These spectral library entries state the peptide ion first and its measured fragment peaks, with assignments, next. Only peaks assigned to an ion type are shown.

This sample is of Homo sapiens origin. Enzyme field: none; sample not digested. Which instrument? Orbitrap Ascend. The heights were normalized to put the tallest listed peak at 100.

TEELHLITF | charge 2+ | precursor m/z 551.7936
BEGIN PEAKS
120.081, 100 = imm F
166.086, 87 = y1
187.144, 5 = internal IT-CO
203.103, 25 = a2
215.140, 6 = internal IT
231.098, 21 = b2
251.150, 8 = internal LH
267.134, 44 = y2
362.186, 6 = b6++
364.235, 9 = internal LHL
380.193, 12 = internal ELH
469.257, 7 = b8++
493.279, 14 = internal ELHL
582.287, 9 = a5
610.282, 20 = b5
695.371, 7 = a6
705.359, 8 = b6-H2O
723.368, 62 = b6
818.437, 6 = b7-H2O
836.451, 47 = b7
872.484, 10 = y7
919.492, 11 = b8-H2O
937.504, 9 = b8
END PEAKS
Certainty: 0.99

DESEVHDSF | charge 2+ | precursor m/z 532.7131
BEGIN PEAKS
110.071, 7 = imm H
120.081, 14 = imm F
166.087, 10 = y1
217.082, 79 = a2
227.066, 2 = b2-H2O
237.135, 4 = internal VH
245.077, 38 = b2
253.094, 10 = internal HD
253.119, 2 = y2
314.099, 4 = b3-H2O
332.109, 3 = b3
340.125, 2 = internal HDS
352.161, 6 = internal VHD
443.141, 3 = b4-H2O
453.210, 9 = internal SEVH
487.195, 5 = y4-H2O
505.205, 24 = y4
523.706, 3 = parent-H2O++
604.273, 20 = y5
679.275, 2 = b6-H2O
715.304, 4 = y6-H2O
733.314, 13 = y6
802.339, 10 = y7-H2O
812.308, 4 = b7
820.348, 100 = y7
881.333, 3 = b8-H2O
899.338, 11 = b8
END PEAKS
Certainty: 0.99